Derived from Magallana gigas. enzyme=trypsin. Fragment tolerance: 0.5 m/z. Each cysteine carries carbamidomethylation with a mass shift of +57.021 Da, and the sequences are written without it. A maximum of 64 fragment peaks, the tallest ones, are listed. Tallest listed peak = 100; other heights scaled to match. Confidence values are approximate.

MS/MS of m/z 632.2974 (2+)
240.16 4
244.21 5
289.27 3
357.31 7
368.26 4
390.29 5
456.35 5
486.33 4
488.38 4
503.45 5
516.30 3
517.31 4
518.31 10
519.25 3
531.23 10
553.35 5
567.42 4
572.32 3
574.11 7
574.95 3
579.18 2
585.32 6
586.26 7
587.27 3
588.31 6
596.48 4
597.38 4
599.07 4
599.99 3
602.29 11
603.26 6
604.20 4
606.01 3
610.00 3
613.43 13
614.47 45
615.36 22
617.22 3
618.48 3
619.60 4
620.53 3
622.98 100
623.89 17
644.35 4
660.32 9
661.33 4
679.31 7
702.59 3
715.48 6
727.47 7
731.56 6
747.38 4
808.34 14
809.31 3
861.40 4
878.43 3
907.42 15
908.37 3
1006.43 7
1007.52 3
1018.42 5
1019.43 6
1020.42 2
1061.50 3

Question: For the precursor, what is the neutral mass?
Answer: Subtract 1.00728 from the m/z and multiply the result by 2: 1262.580 Da.

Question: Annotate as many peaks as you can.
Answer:
390.29 y3
519.25 y4
679.31 y5
808.34 y6
907.42 y7
1006.43 y8
357.31 b4
456.35 b5
585.32 b6
240.16 b3-H2O
567.42 b6-H2O
622.98 precursor-H2O++
809.31 y6 13C
908.37 y7 13C
1007.52 y8 13C

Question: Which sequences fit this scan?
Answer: {"GTVVVECENEK": "secure, 99%"}

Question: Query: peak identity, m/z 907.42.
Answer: The m/z 907.42 peak is y7, meaning the last 7 residues (VECENEK), charge 1+.

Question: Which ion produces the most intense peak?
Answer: The m/z 622.98 peak is precursor-H2O++, meaning the whole peptide after loss of water.